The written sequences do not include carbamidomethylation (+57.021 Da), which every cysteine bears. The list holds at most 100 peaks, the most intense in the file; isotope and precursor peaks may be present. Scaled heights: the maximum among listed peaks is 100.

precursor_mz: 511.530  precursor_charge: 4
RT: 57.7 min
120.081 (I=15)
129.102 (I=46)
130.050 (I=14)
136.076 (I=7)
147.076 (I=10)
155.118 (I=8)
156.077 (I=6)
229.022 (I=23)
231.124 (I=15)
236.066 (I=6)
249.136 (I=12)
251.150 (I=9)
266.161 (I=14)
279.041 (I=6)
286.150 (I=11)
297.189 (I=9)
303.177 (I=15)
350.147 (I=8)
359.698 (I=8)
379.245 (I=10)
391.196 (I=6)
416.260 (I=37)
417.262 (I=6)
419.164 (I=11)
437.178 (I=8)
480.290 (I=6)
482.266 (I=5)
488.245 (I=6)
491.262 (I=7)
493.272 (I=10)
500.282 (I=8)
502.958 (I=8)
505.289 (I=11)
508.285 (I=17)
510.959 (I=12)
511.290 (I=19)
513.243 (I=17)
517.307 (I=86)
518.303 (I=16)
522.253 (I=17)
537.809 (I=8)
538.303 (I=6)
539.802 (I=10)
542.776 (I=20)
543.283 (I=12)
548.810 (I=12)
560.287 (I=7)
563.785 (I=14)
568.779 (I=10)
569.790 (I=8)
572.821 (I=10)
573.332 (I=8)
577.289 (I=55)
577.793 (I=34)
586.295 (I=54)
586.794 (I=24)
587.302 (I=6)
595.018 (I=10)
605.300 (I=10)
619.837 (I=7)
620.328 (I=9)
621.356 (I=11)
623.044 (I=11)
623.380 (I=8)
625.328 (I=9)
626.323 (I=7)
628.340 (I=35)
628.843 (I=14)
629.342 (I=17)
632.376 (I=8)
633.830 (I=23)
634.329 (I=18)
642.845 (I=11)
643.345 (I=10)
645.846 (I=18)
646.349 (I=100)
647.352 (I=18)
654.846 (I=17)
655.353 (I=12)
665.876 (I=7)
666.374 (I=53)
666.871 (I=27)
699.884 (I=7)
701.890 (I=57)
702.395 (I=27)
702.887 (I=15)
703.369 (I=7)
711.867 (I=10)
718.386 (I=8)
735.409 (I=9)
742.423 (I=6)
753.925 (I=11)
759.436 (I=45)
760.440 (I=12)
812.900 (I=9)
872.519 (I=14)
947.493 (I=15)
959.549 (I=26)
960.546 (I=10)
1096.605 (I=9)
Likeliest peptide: KHLEINPDHSIIETLRQ (prob. 0.99)
Elemental formula: C89H147N27O28
Calculated monoisotopic mass: 2042.0909 Da
Share of listed intensity explained: 59%
Bonds covered: 14 of 16
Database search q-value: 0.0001
Protein's organism: Homo sapiens
Fragment assignments:
* 646.349 = y5
* 517.307 = y4
* 577.289 = b10-18^2+
* 586.295 = b10^2+
* 759.436 = y6
* 416.260 = y3
* 628.340 = y5-18
* 577.793 = b10-18^2+ M+1
* 959.549 = y8
* 586.794 = b10^2+ M+1
* 633.830 = b11-18^2+
* 542.776 = b9^2+
* 647.352 = y5 M+1
* 634.329 = b11-18^2+ M+1
* 645.846 = y11-18^2+
* 629.342 = y5-18 M+1
* 508.285 = b4
* 654.846 = y11^2+
* 947.493 = b8
* 303.177 = y2
* 130.050 = y1-17
* 872.519 = y7
* 266.161 = b2
* 249.136 = b2-17
* 655.353 = y11^2+ M+1
* 548.810 = y9^2+
* 543.283 = b9^2+ M+1
* 760.440 = y6 M+1
* 286.150 = y2-17
* 642.845 = b11^2+
* 643.345 = b11^2+ M+1
* 147.076 = y1
* 493.272 = int HLEI
* 379.245 = b3
* 539.802 = y9-18^2+
* 711.867 = y12^2+
* 960.546 = y8 M+1
* 251.150 = int HL
* 1096.605 = y9
* 735.409 = b6
* 437.178 = int PDHS
* 359.698 = b6-17^2+
* 500.282 = y4-17
* 718.386 = b6-17
* 350.147 = int PDH
* 491.262 = b4-17
* 417.262 = y3 M+1
* 391.196 = b10^3+
* 480.290 = a4

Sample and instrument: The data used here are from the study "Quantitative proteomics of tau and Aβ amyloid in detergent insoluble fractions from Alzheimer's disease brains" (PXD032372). In terms of species, the sample is from Homo sapiens. The sample: material: frontal cortex; clinical group: Alzheimer's disease. Digestion was done with Lys-N. The mass spectrometer used was Orbitrap Eclipse, with HCD as the fragmentation method.